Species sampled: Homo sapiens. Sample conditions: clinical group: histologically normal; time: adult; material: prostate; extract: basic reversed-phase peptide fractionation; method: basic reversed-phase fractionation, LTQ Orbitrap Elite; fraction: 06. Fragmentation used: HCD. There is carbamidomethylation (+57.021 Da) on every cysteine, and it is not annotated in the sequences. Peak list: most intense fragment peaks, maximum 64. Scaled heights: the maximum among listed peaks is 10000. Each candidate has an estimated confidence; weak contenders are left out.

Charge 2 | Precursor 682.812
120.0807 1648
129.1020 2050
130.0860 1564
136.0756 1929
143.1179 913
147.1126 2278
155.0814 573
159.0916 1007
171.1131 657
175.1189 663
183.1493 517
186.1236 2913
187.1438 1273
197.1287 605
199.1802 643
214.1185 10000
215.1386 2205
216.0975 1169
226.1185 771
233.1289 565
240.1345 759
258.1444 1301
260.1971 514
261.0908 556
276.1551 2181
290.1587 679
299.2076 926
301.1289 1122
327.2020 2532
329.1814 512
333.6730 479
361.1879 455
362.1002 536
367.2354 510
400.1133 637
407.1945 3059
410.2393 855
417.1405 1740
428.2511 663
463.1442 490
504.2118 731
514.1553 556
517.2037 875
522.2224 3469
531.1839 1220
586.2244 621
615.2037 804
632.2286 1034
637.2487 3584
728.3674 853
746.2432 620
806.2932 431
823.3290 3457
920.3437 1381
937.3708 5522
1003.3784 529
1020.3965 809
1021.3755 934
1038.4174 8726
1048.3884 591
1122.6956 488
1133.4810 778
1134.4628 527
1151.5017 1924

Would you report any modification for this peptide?
Yes, it bears carbamylation on the N-terminus.

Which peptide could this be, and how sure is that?
1. (+43.01)-GIITNWDDMEK	99%

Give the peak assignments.
214.1185 → b2
1038.4174 → y8
937.3708 → y7
637.2487 → y5
522.2224 → y4
823.3290 → y6
407.1945 → y3
186.1236 → a2
327.2020 → b3
147.1126 → y1
215.1386 → internal IT
276.1551 → y2
129.1020 → y1-18
1151.5017 → y9
417.1405 → internal WDD
130.0860 → y1-17
920.3437 → y7-17
258.1444 → y2-18
187.1438 → internal IT-28
531.1839 → internal NWDD
216.0975 → internal TN
301.1289 → internal NW
159.0916 → W immonium
299.2076 → a3
517.2037 → internal TNWD
410.2393 → b4-18
728.3674 → b6
1133.4810 → y9-18
504.2118 → y4-18
428.2511 → b4
197.1287 → internal IT-18
261.0908 → internal ME
362.1002 → internal DDM
329.1814 → internal ITN

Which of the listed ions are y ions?
y1, y2, y3, y4, y5, y6, y7, y8 and y9.

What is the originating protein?
Putative beta-actin-like protein 3 (POTEKP, Q9BYX7), residues 74 to 84; number of other genes with the same peptide: 8.

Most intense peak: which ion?
m/z 214.1185: b2, the first 2 residues (GI), charge 1+.